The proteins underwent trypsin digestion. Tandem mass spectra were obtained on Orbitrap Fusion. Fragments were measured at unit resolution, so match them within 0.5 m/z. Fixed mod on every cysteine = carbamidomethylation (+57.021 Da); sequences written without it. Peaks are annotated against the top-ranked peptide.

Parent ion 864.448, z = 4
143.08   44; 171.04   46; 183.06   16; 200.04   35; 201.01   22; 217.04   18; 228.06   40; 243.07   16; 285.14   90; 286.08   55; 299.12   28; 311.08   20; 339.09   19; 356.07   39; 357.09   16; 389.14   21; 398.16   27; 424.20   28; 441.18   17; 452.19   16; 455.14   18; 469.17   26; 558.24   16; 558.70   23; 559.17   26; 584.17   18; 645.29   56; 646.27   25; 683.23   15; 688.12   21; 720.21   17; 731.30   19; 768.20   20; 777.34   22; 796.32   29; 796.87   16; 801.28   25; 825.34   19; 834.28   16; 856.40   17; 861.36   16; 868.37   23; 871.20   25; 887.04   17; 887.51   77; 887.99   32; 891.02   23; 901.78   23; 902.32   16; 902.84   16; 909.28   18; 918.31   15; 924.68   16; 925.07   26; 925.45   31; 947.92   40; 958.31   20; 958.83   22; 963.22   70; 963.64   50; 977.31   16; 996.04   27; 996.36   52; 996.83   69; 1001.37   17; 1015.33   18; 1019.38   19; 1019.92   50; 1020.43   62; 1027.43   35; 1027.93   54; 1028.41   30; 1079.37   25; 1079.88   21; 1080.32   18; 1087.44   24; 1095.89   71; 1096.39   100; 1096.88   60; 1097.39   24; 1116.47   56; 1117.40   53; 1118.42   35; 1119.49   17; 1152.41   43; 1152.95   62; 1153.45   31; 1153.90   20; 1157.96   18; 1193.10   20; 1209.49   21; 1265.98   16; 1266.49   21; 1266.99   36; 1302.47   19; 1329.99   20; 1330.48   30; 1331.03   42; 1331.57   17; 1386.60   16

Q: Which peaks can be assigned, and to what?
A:
285.14 b3
887.51 y24+++
1095.89 y19++ or y30+++
963.22 y26+++
1152.95 y20++
1116.47 b21++
1027.93 y18++
996.36 y27+++
1019.92 y28+++
171.04 b2
143.08 a2
947.92 y17++
1330.48 y24++
796.32 b8 or y14++
398.16 b4
925.07 y25+++
469.17 b5
868.37 y23+++
1266.49 y22++
1209.49 y21++
389.14 y3
768.20 y6
731.30 y19+++
825.34 y7
452.19 b5-NH3
1386.60 y25++
683.23 b7

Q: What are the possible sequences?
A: GINLAVDLGANIIHCAACRPNQTGIGHEILEK
Confidence: near certain, 99%

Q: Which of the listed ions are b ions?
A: b2, b3, b4, b5, b7 and b21.

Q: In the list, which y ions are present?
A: y3, y6, y7, y17, y18, y19, y20, y21, y22, y23, y24, y25, y26, y27 and y28.

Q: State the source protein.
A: Peptidase S8 and S53, subtilisin, kexin, sedolisin (Tery_2365, Q112I9), residues 146 to 177.